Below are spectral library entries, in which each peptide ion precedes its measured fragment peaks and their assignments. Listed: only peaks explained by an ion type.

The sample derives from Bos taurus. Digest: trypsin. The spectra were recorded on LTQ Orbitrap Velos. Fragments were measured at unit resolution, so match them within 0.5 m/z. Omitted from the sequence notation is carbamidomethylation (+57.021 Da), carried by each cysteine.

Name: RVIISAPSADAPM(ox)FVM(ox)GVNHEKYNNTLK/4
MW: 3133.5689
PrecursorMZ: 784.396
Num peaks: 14
482.4 122 b_4
483.6 47 b_4 M+1
569.5 66 b_5
622.4 93 b_6-18
640.4 594 b_6
641.5 264 b_6 M+1
832.8 533 y_22^3+
895.6 70 b_9
905.7 253 y_15^2+
1010.6 103 b_10
1027.8 999 y_17^2+
1081.5 414 b_11
1082.5 286 b_11 M+1
1120.8 307 y_19^2+
P(correct): 0.99

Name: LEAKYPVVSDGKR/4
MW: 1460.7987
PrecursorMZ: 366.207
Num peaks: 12
175.1 90 y_1
180.6 259 y_3^2+
215.2 126 a_2
243.2 121 b_2
286.6 125 y_8^3+
331.4 423 y_6^2+
401.5 88 b_7^2+ or y_11-18^3+
407.6 999 y_11^3+
429.5 173 y_8^2+
450.5 431 y_12^3+ or b_8^2+
511.1 126 y_9^2+
562.4 53 y_5
P(correct): 0.99